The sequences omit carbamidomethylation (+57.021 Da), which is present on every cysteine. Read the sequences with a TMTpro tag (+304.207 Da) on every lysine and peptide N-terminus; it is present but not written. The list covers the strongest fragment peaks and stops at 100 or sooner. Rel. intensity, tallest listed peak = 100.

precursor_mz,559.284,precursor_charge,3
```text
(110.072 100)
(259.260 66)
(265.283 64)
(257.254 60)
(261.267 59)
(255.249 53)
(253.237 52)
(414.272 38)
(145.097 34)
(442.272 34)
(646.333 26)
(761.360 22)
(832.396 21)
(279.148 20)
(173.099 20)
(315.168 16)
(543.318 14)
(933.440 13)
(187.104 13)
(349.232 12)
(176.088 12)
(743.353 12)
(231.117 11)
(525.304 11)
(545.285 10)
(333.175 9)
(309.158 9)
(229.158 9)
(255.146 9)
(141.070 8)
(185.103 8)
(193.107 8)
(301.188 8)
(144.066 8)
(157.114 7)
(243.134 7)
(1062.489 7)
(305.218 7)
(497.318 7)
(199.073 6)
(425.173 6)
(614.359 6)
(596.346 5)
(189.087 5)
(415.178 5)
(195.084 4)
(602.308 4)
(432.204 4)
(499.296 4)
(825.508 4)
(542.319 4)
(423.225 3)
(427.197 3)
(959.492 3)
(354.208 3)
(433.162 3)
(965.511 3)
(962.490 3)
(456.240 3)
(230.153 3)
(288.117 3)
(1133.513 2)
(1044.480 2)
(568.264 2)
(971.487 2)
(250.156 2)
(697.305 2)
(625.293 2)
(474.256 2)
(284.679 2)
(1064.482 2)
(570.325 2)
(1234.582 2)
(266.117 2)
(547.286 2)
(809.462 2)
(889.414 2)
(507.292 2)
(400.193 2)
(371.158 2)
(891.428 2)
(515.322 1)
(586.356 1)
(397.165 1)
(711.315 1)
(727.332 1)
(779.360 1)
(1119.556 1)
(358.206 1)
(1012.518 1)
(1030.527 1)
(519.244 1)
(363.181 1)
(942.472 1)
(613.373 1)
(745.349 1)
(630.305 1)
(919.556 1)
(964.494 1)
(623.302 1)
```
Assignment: HTAETADTLCPR
Chance of being right: 0.99
Chemical formula: C63[13C]7H115N19[15N]2O24S | Bond coverage: 9 of 11 | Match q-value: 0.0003 | Observed mass: 1674.830 Da
Matched peaks: 110.07 imm. H, 255.15 y2-NH3, 288.12 int. TAD, 414.27 a1, 415.18 y3-NH3, 432.20 y3, 442.27 b1, 515.32 a2, 525.30 b2-H2O, 543.32 b2, 545.29 y4, 586.36 a3, 596.35 b3-H2O, 614.36 b3, 646.33 y5, 743.35 y6-H2O, 761.36 y6, 832.40 y7, 933.44 y8, 1012.52 b7-H2O, 1030.53 b7, 1044.48 y9-H2O, 1062.49 y9, 1133.51 y10, 1234.58 y11

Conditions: This one is from Cricetulus griseus. Conditions of this sample: run type: fraction series; strain: CHO-K1 GS; material: cells; extract: tryptic peptides, high pH reversed-phase fraction; fraction: fraction 1. The digesting enzyme was trypsin. Mass spectrometer used: timsTOF Pro.